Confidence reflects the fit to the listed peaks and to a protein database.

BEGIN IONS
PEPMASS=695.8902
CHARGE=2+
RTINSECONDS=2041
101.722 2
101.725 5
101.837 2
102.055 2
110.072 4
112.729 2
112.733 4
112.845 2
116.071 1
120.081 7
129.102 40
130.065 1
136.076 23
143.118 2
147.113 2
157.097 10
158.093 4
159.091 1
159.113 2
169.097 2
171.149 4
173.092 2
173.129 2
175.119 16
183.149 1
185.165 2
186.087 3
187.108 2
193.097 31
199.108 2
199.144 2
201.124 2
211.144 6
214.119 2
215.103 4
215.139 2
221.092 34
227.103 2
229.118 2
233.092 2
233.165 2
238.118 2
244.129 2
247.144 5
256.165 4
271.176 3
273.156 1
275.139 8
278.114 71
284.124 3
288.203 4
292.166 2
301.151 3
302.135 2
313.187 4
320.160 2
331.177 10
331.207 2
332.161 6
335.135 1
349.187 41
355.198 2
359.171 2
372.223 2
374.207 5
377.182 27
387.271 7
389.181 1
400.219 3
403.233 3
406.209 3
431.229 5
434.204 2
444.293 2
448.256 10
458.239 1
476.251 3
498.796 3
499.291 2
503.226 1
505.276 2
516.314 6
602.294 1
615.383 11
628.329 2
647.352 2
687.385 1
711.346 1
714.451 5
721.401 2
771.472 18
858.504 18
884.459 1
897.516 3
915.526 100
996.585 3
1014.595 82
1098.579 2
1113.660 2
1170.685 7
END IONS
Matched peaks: 175.119 y_1 +R, 288.203 y_2 +I, 387.271 y_3 +V, 516.314 y_4 +E, 615.383 y_5 +V, 714.451 y_6 +V, 771.472 y_7 +G, 858.504 y_8 +S, 915.526 y_9 +G, 1014.595 y_10 +V, 1113.660 y_11 +V, 1170.685 y_12 +G, 221.092 b_2 +GY, 278.114 b_3 +G, 377.182 b_4 +V, 476.251 b_5 +V, 158.093 y_1-NH3, 271.176 y_2-NH3, 499.291 y_4-NH3, 897.516 y_9-H2O, 996.585 y_10-H2O, 498.796 y_10-H2O^2, 359.171 b_4-H2O, 458.239 b_5-H2O, 602.294 b_7-H2O, 193.097 a_2, 349.187 a_4, 448.256 a_5, 129.102 GV-CO internal, 157.097 GV internal, 171.149 VV-CO internal, 199.144 VV internal, 201.124 VE-CO internal, 229.118 VE internal, 244.129 VGS internal, 256.165 GVV internal, 301.151 VGSG internal, 313.187 GVVG internal, 320.160 YGV internal, 102.055 imm. E, 136.076 imm. Y
Interpretation: GYGVVGSGVVEVIR
P(correct): 0.99
Mods: none
Theoretical neutral mass: 1389.7616 Da
Precursor error: +3.0 ppm
Intensity explained: 80%
Bonds covered: 12 of 13
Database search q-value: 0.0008
From protein: Homoserine dehydrogenase (Cthe_1376, A3DF79)
Residues: 8-21
Observed mass: 1389.766 Da
Residues whose order the peaks leave open: G1-Y2

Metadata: The proteins had been digested by trypsin. MS/MS on Q Exactive, fragmentation by HCD.